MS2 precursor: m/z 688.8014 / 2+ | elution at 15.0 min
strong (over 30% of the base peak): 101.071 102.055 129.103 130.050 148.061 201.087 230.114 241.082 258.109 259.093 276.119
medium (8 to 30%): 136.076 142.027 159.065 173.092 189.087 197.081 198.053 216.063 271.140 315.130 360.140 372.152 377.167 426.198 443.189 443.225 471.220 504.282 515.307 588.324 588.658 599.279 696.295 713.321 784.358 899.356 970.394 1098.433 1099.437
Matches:
1. AENGVQNAESTQE | secure
PTMs: none
Molecular formula: C53H85N17O26
Precursor mass error: +2.2 ppm
Intensity explained: 68%
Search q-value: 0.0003
From protein: Pro-MCH (Pmch, P56942)
Annotated peaks: 101.071 -> immonium Q, 102.055 -> immonium E, 130.050 -> y1-H2O, 148.061 -> y1, 173.092 -> a2, 189.087 -> ST internal, 201.087 -> b2, 230.114 -> TQ internal, 258.109 -> y2-H2O, 259.093 -> y2-NH3, 271.140 -> NGV internal, 276.119 -> y2, 315.130 -> b3, 360.140 -> y3-NH3, 372.152 -> b4, 377.167 -> y3, 443.189 -> QNAE internal, 443.225 -> a5, 471.220 -> b5, 599.279 -> b6, 696.295 -> b7-NH3, 713.321 -> b7, 784.358 -> b8

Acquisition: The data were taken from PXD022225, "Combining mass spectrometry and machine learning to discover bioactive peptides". Source species: Mus musculus. Recorded for this sample: material: brain; strain: C57BL/KS; genotype: Lepr db/+; health: lean control; time: age 15 weeks. Was there a digestion step? No, the peptides were measured without protease treatment. The data were collected using HCD fragmentation.